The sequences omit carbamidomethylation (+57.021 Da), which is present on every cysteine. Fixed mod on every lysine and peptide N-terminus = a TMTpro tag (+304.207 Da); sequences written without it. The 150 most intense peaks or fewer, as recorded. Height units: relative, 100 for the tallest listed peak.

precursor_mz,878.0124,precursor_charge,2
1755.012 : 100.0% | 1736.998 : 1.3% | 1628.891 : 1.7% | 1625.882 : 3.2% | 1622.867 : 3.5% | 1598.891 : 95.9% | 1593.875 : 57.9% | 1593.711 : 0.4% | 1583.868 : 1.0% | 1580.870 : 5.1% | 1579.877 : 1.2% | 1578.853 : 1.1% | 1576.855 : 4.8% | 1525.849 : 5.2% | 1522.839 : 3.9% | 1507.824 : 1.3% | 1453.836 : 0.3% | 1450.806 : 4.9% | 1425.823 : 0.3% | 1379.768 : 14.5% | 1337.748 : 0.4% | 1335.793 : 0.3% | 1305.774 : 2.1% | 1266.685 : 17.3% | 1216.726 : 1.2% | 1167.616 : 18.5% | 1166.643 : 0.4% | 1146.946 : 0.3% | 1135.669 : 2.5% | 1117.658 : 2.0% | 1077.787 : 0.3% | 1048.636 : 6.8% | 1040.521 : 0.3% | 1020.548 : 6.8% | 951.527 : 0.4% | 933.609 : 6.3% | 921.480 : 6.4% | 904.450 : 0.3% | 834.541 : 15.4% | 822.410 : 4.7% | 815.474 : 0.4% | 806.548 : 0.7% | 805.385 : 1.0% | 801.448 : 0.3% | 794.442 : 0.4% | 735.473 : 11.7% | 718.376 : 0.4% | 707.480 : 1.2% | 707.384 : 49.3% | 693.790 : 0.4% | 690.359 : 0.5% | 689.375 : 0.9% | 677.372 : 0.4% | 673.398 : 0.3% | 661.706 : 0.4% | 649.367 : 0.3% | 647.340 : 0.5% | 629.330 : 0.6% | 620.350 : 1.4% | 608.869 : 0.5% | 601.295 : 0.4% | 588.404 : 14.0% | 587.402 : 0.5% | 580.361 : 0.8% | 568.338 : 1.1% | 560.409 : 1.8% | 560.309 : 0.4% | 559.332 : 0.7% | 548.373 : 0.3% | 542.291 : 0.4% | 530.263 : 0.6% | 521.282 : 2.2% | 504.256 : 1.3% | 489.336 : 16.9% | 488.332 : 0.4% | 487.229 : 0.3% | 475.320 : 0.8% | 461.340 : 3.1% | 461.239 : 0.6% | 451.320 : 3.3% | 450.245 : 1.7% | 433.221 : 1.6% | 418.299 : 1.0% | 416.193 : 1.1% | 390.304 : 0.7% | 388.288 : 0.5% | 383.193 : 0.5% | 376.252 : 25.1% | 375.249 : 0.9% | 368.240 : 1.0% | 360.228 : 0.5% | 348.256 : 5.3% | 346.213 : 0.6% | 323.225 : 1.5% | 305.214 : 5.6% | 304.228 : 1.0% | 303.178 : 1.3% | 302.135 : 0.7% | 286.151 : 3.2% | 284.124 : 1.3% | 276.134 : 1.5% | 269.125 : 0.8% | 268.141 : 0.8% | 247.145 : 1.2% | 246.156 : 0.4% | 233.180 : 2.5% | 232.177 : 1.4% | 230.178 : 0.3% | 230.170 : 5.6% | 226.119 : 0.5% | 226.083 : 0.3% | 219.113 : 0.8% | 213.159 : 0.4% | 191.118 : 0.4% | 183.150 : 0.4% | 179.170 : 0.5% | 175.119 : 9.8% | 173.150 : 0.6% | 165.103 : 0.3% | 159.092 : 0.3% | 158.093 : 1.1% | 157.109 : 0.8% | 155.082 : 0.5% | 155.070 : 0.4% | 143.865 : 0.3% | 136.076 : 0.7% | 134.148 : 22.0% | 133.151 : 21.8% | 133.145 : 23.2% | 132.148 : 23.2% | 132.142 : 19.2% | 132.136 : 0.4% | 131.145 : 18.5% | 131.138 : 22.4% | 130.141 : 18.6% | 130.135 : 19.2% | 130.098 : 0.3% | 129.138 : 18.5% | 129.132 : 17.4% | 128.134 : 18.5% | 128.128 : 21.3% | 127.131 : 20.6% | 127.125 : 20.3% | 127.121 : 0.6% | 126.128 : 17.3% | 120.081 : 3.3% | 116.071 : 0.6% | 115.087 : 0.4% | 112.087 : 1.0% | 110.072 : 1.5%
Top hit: AIVFVVDSVAFQR, very strong
Formula: C76[13C]7H132N18[15N]2O21
Monoisotopic mass: 1754.0051 Da
Mass error: +2.9 ppm
Backbone bonds with an ion: 12 of 12
Protein match: Signal recognition particle receptor subunit beta (SRPRB, A0A9F2R1G5)
Protein positions: 132-144
Protein's organism: Python bivittatus
Measured neutral mass: 1754.010 Da
Assignments: R-NH3 immonium = 112.087 | F immonium = 120.081 | tag reporter = 126.128 | tag reporter = 127.121 | tag reporter = 127.125 | tag reporter = 127.131 | tag reporter = 128.128 | tag reporter = 128.134 | tag reporter = 129.132 | tag reporter = 129.138 | tag reporter = 130.135 | tag reporter = 130.141 | tag reporter = 131.138 | tag reporter = 131.145 | tag reporter = 132.136 | tag reporter = 132.142 | tag reporter = 132.148 | tag reporter = 133.145 | tag reporter = 133.151 | tag reporter = 134.148 | y1-H2O+ = 157.109 | y1-NH3+ = 158.093 | y1+ = 175.119 | int AF-CO = 191.118 | int IV = 213.159 | int AF = 219.113 | int VF = 247.145 | int FQ = 276.134 | int VDS-H2O = 284.124 | y2-NH3+ = 286.151 | int VDS = 302.135 | y2+ = 303.178 | cleaved tag = 305.214 | int VFV = 346.213 | a1+ = 348.256 | int IVF = 360.228 | b1+ = 376.252 | y3-NH3+ = 433.221 | y3+ = 450.245 | y8++ = 461.239 | a2+ = 461.340 | b2+ = 489.336 | y4-NH3+ = 504.256 | y4+ = 521.282 | a3+ = 560.409 | b3+ = 588.404 | y5+ = 620.350 | y6-H2O+ = 689.375 | y6-NH3+ = 690.359 | y6+ = 707.384 | a4+ = 707.480 | b4+ = 735.473 | y7-NH3+ = 805.385 | a5+ = 806.548 | y7+ = 822.410 | b5+ = 834.541 | y8-NH3+ = 904.450 | y8+ = 921.480 | b6+ = 933.609 | y9+ = 1020.548 | b7+ = 1048.636 | b8-H2O+ = 1117.658 | b8+ = 1135.669 | y10+ = 1167.616 | b9-H2O+ = 1216.726 | y11+ = 1266.685 | b10+ = 1305.774 | y12+ = 1379.768 | parent+ = 1755.012

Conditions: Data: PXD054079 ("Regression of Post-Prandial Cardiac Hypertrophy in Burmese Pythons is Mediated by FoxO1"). Species: Python bivittatus. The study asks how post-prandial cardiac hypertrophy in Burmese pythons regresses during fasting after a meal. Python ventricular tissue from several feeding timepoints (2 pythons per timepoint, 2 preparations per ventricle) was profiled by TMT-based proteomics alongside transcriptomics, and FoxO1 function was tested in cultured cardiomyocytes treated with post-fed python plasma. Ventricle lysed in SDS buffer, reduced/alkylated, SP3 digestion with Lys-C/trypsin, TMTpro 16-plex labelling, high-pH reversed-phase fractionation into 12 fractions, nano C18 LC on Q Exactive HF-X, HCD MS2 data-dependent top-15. Experimental condition: material: heart ventricle tissue; mixed: pooled feeding timepoints (TMT multiplex). The proteins were cleaved with trypsin. The experiment used Q Exactive HF-X as its mass spectrometer. Note that fragments of known charge are reported as if singly charged.